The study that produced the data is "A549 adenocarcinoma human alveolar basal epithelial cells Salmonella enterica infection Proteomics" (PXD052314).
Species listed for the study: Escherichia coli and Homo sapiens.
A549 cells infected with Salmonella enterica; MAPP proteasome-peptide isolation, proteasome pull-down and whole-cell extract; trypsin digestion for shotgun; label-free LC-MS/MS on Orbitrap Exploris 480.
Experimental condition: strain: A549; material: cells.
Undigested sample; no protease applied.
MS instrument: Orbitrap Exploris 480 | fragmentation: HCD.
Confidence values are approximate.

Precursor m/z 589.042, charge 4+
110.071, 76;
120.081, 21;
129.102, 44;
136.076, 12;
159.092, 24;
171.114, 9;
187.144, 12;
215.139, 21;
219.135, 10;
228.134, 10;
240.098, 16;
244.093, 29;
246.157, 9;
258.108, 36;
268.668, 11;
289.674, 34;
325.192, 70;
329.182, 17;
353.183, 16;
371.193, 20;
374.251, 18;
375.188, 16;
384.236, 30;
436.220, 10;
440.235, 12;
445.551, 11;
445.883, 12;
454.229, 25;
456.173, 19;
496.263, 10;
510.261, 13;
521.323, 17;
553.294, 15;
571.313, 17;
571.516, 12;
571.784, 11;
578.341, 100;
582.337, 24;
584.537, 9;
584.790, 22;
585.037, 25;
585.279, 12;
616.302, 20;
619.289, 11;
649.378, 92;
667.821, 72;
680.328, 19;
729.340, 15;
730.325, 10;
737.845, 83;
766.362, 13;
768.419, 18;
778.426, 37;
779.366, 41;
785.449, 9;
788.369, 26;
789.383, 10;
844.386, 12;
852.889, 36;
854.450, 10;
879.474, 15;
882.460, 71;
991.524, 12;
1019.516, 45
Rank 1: RLNPTWNHPDQDTEAGFKRA
P(correct): 0.99
Competing matches: nothing close
Modified residues: none
Chemical formula: C102H153N33O32
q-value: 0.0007
Measured neutral mass: 2352.139 Da
Residues whose order the peaks leave open: R1-N3, P4-T5, R19-A20
Interpreted peaks: {"y2": 246.16, "y3": 374.25, "y4": 521.32, "y5": 578.34, "y5²⁺": 289.67, "y6": 649.38, "y6²⁺": 325.19, "y7": 778.43, "y8": 879.47, "y8²⁺": 440.24, "y11²⁺": 619.29, "y12²⁺": 667.82, "y12³⁺": 445.55, "b3": 384.24, "b5": 582.34, "b6": 768.42, "b7": 882.46, "b8": 1019.52, "b8²⁺": 510.26, "b10²⁺": 616.30, "b11²⁺": 680.33, "b12²⁺": 737.85, "b13²⁺": 788.37, "b14²⁺": 852.89, "b12-NH3²⁺": 729.34, "b13-H2O²⁺": 779.37, "b14-NH3²⁺": 844.39, "a8": 991.52, "precursor-H2O⁴⁺": 584.54, "precursor-NH3⁴⁺": 584.79, "internal-LN": 228.13, "internal-EAG-H2O": 240.10, "internal-DQ": 244.09, "internal-EAG": 258.11, "internal-PDQD": 456.17, "H immonium": 110.07, "F immonium": 120.08, "W immonium": 159.09, "y12³⁺ iso1": 445.88, "precursor-NH3⁴⁺ iso1": 585.04}